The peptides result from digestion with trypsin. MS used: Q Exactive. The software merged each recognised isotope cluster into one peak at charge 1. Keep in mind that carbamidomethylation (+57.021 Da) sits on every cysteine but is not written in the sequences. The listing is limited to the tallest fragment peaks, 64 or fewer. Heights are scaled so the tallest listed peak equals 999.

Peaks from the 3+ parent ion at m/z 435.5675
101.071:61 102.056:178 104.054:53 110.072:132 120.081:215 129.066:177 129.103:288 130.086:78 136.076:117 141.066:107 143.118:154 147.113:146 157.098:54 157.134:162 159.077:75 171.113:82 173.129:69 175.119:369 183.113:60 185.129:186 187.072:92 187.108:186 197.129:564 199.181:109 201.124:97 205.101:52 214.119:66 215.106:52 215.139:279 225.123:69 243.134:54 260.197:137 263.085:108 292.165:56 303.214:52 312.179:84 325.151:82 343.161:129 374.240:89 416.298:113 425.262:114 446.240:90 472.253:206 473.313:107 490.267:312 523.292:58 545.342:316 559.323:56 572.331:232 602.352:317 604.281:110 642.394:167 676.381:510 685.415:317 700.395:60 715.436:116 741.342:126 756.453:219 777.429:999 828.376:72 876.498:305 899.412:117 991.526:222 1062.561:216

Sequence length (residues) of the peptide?
11 residues.

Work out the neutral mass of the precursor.
Mass (neutral) 1303.681 Da, computed as (m/z − 1.00728) × 3.

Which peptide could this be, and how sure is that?
EIADVTMELKR (0.99)

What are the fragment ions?
777.429 (y6), 676.381 (y5), 175.119 (y1), 545.342 (y4), 876.498 (y7), 215.139 (a2), 991.526 (y8), 1062.561 (y9), 102.056 (a1), 416.298 (y3), 225.123 (b2-H2O), 243.134 (b2), 104.054 (imm M), 303.214 (y2)

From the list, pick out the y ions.
y1, y2, y3, y4, y5, y6, y7, y8 and y9.